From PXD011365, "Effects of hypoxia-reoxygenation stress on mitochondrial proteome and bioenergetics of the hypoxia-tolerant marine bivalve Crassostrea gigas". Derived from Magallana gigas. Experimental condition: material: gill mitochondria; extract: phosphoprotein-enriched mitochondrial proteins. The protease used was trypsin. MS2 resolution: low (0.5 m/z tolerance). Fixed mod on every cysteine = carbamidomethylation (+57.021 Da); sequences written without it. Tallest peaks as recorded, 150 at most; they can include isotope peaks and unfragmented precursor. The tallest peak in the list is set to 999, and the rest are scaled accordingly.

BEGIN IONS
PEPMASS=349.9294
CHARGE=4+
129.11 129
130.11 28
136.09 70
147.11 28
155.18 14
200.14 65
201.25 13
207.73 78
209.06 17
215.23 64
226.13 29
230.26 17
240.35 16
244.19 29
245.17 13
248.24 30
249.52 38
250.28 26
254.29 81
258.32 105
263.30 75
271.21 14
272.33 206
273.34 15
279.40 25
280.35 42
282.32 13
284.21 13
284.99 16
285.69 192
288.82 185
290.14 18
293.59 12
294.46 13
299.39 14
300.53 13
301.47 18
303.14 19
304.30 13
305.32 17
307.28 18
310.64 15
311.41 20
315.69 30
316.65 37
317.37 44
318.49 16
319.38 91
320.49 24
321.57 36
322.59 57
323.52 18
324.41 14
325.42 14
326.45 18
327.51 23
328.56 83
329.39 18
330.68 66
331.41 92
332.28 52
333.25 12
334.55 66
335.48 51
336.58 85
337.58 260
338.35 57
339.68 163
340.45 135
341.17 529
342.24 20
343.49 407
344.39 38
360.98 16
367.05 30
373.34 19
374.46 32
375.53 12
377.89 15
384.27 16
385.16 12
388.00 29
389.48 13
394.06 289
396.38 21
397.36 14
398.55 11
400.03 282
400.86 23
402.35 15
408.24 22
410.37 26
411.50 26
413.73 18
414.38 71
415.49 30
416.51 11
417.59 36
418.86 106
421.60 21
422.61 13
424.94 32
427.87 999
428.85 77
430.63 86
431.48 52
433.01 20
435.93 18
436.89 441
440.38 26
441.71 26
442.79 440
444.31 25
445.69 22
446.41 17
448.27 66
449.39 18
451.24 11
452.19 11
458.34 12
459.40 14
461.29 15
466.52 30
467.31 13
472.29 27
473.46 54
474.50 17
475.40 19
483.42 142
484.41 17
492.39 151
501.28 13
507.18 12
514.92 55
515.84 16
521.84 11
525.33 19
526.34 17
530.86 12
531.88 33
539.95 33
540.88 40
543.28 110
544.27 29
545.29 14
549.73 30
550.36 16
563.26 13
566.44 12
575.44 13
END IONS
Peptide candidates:
1) AKVDEYDKEATK	almost certain
PTMs: none
Precursor error: +0.2 ppm
Order taken from the database: V3-D4, Y6-D7
Annotated peaks:
y1+ 147.11
y2+ 248.24
y3+ 319.38
y4+ 448.27
y5++ 288.82
y7++ 427.87
y7+++ 285.69
y8++ 492.39
y10+++ 400.03
y11+++ 442.79
b2+ 200.14
b5+ 543.28
b5++ 272.33
y1-H2O+ 129.11
y8-H2O++ 483.42
immonium Y 136.09
y4+ isotope 449.39
b5+ isotope 544.27